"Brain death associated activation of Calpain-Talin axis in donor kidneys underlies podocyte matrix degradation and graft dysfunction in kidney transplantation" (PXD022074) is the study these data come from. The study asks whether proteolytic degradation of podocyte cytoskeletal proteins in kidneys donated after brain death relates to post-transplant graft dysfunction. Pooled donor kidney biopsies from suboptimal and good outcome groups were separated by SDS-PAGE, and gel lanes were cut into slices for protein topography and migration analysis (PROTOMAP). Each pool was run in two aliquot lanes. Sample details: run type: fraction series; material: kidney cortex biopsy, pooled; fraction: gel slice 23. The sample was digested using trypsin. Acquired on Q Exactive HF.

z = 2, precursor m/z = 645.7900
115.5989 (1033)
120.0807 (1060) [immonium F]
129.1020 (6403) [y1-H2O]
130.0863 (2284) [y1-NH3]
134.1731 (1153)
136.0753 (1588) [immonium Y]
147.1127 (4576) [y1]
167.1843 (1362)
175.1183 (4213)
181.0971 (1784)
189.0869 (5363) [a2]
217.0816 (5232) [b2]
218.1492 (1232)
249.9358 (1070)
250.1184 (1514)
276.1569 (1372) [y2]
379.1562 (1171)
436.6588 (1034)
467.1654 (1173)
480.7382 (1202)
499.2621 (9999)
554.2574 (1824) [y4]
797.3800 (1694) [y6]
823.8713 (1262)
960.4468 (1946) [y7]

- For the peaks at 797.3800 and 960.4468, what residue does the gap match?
  The distance between the peaks is 163.0668, which fits the residue mass of tyrosine (Y), 163.0633.

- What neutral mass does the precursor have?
  Subtract 1.00728 from the m/z and multiply the result by 2: 1289.565 Da.

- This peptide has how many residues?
  Residue count: 10.

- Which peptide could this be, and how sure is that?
  SENYDKFMEK, probability 99%